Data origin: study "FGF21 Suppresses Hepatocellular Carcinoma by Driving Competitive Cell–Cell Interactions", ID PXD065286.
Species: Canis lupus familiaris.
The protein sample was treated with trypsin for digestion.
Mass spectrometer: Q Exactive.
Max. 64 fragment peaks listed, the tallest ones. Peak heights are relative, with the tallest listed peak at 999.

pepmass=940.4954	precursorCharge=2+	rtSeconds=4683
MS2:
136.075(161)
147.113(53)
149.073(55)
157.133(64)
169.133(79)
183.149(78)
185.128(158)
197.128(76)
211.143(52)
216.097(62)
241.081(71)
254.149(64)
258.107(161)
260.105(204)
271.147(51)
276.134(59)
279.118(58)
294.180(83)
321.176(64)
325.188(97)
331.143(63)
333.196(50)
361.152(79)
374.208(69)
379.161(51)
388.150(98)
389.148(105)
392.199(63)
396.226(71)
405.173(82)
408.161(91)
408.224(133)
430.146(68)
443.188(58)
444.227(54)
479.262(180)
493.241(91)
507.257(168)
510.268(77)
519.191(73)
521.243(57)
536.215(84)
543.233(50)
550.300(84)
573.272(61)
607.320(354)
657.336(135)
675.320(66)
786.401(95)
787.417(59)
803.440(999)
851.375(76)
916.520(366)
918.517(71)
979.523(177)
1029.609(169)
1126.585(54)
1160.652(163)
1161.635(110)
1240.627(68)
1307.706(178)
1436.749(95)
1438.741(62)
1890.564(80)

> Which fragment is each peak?
147.113 -> y1; 294.180 -> y2; 408.224 -> y3; 479.262 -> y4; 550.300 -> y5; 607.320 -> y6; 803.440 -> y8; 916.520 -> y9; 1029.609 -> y10; 1160.652 -> y11; 1307.706 -> y12; 1436.749 -> y13; 185.128 -> b2; 444.227 -> b4; 573.272 -> b5; 851.375 -> b7; 786.401 -> y8-NH3; 157.133 -> a2; 169.133 -> internal PV-CO; 183.149 -> internal LP-CO; 197.128 -> internal PV; 211.143 -> internal LP; 254.149 -> internal PVG; 258.107 -> internal QE; 260.105 -> internal MQ; 279.118 -> internal FM; 325.188 -> internal PVGA; 331.143 -> internal AMQ; 389.148 -> internal MQE; 392.199 -> internal FMI; 396.226 -> internal PVGAA; 405.173 -> internal QEF; 408.161 -> internal EFM; 510.268 -> internal PVGAAN; 521.243 -> internal EFMI; 536.215 -> internal MQEF

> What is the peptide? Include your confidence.
LAMQEFMILPVGAANFK
Match confidence: near certain
Further peaks fit a co-eluting peptide: YSQFINFPIYVWSSK [z=2] - 321.176 -> y3; 379.161 -> b3; 507.257 -> y4; 979.523 -> y8; 1126.585 -> y9; 1240.627 -> y10